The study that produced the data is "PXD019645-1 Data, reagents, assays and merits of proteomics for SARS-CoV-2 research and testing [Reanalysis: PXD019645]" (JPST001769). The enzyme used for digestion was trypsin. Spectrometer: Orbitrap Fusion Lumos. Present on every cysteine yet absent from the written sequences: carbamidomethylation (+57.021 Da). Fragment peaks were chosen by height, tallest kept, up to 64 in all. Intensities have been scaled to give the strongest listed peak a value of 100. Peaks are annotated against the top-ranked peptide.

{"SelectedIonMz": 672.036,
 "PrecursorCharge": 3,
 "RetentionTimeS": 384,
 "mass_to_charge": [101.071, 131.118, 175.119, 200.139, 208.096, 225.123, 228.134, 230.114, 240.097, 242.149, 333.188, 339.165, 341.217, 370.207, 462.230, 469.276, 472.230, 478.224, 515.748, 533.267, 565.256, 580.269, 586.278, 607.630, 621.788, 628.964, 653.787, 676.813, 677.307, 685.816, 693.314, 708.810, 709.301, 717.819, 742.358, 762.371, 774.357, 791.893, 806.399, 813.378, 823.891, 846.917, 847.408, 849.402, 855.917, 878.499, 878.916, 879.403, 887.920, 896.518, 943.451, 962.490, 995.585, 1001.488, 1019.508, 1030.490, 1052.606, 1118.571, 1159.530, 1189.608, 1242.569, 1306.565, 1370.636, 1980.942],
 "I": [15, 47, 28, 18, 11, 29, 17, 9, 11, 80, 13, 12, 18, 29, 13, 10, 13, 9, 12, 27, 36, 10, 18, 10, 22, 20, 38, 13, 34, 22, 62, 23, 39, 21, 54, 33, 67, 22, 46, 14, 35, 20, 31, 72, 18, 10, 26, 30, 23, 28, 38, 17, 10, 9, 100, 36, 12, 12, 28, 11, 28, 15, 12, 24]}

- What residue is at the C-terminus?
  R = arginine.

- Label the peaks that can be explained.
  * 175.119 = y1+ +R
* 333.188 = y3+ +GT
* 462.230 = y4+ +E
* 533.267 = y5+ +A
* 762.371 = y7+ +TQ
* 849.402 = y8+ +S
* 962.490 = y9+ +L
* 1019.508 = y10+ +G
* 1118.571 = y11+ +V
* 1189.608 = y12+ +A
* 242.149 = b4++
* 896.518 = b8+
* 995.585 = b9+ +V
* 1052.606 = b10+ +G
* 878.499 = b8-H2O+
* 228.134 = int(AVG)
* 341.217 = int(AVGL)
* 101.071 = imm. Q

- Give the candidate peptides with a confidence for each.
  KKEPLTQAVGLSTQAEGTR - very strong, 99%

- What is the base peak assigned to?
  That peak, m/z 1019.508, is y10+: the last 10 residues (GLSTQAEGTR), charge 1+.

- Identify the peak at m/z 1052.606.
  m/z 1052.606 corresponds to b10+, i.e. the first 10 residues (KKEPLTQAVG), charge 1+.